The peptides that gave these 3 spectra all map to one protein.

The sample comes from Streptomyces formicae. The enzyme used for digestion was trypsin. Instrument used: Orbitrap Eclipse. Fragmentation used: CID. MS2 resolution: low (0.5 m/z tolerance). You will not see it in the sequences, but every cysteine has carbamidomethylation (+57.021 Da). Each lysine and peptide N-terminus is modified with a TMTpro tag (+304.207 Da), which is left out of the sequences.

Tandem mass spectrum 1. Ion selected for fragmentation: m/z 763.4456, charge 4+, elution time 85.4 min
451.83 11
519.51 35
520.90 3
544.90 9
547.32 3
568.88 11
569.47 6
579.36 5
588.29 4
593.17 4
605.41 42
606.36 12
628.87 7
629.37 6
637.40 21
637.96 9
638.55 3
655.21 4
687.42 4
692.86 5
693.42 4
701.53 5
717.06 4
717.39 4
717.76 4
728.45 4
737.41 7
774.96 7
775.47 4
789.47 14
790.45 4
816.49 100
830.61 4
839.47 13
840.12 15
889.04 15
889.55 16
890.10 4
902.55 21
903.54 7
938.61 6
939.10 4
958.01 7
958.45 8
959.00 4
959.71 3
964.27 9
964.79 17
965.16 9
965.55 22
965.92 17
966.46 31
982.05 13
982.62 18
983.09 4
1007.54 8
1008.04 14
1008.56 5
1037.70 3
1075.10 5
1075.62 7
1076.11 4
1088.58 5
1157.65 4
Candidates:
  LEGGQLWSVVEFQHVKPGK (confident)
Identified fragments: 519.51 (a2 or y4^2+), 547.32 (b2), 568.88 (y5^2+), 605.41 (y3), 606.36 (y3 iso1), 637.40 (y6^2+), 637.96 (b9^2+), 687.42 (b10^2+), 789.47 (b5), 790.45 (b5 iso1), 839.47 (y9^2+), 889.04 (y10^2+), 902.55 (b6), 903.54 (b6 iso1), 938.61 (y11^2+), 958.45 (b14^2+), 982.05 (y12^2+), 1008.04 (b15^2+), 1037.70 (y4), 1075.10 (y13^2+), 1088.58 (b7), 1157.65 (b8-H2O)

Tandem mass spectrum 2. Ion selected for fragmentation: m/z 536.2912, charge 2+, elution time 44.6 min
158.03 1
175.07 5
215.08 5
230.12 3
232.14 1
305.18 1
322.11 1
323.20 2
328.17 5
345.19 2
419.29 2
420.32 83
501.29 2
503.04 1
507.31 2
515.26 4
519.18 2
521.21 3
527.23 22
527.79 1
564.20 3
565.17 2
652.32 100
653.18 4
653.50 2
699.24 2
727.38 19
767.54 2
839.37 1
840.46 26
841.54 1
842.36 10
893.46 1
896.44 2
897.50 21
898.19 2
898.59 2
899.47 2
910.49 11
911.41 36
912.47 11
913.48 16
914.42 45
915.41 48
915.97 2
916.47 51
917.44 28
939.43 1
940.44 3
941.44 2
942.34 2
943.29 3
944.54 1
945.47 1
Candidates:
  DSGYLGR (confident)
Identified fragments: 175.07 (y1), 215.08 (y2-NH3), 232.14 (y2), 328.17 (y3-NH3), 345.19 (y3), 420.32 (b1), 507.31 (b2), 527.23 (p-H2O^2+), 564.20 (b3), 652.32 (y6), 653.18 (y6 iso1), 727.38 (b4), 840.46 (b5), 841.54 (b5 iso1), 897.50 (b6)

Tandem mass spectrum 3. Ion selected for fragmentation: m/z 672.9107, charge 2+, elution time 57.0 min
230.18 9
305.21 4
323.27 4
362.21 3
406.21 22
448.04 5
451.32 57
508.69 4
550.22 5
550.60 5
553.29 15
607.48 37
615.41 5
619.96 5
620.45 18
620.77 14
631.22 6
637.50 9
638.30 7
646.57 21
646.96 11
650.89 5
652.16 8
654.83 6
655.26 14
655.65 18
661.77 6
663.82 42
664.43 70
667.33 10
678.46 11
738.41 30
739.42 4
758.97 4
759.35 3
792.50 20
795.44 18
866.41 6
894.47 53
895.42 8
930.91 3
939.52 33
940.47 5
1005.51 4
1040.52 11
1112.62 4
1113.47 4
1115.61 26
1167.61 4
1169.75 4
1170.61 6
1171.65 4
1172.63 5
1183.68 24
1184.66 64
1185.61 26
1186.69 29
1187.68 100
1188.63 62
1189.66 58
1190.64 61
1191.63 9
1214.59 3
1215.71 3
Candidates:
  TFNAGVK (confident)
Identified fragments: 406.21 (b1), 451.32 (y1), 553.29 (b2), 607.48 (y3), 663.82 (p-H2O^2+), 667.33 (b3), 678.46 (y4), 738.41 (b4), 739.42 (b4 iso1), 792.50 (y5), 795.44 (b5), 894.47 (b6), 895.42 (b6 iso1), 939.52 (y6), 940.47 (y6 iso1)

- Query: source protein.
  Elongation factor P (efp, A0A291Q3W2).

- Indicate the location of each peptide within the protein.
  LEGGQLWSVVEFQHVKPGK (15-33), TFNAGVK (54-60), DSGYLGR (179-185).

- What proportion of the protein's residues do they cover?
  33 out of 188 residues (18%).